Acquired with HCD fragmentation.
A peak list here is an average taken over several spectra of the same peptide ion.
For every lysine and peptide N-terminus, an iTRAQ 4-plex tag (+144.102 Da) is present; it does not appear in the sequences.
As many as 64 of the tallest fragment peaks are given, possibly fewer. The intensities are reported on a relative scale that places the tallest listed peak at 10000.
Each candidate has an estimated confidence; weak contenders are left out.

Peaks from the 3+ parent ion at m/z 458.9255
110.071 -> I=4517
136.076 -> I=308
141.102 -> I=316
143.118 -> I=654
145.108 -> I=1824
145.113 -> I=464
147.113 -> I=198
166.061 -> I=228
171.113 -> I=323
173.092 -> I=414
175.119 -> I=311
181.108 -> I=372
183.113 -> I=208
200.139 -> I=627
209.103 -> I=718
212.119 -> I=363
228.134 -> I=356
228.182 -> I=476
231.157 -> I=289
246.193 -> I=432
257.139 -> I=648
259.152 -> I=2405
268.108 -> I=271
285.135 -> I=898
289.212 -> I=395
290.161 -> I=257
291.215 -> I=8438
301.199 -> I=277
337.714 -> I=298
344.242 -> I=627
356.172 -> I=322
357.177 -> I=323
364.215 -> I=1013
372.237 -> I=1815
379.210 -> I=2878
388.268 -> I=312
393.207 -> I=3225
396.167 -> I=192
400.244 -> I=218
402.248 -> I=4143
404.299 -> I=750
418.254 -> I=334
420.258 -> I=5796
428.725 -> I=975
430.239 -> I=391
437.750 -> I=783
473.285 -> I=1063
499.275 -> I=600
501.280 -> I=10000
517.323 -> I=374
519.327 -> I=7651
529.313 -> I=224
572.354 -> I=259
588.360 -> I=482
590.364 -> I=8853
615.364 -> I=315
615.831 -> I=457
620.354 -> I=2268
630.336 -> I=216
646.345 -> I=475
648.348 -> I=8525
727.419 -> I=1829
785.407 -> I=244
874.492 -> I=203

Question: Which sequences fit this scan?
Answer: {"NIEFHAVEK": 0.99}

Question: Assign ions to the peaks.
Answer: 110.071 (Imm-H), 143.118 (AV-28 internal), 145.108 (cleaved tag), 171.113 (AV internal), 181.108 (HA-28 internal), 209.103 (HA internal), 231.157 (a1), 257.139 (FH-28 internal), 259.152 (b1), 285.135 (FH internal), 291.215 (y1), 344.242 (a2), 356.172 (FHA internal), 364.215 (y5^2), 372.237 (b2), 393.207 (b5^2), 402.248 (y2-18), 420.258 (y2), 428.725 (b6^2), 437.750 (y6^2), 473.285 (a3), 501.280 (b3), 519.327 (y3), 572.354 (y4-18), 590.364 (y4), 620.354 (a4), 630.336 (b4-18), 648.348 (b4), 727.419 (y5), 785.407 (b5), 874.492 (y6)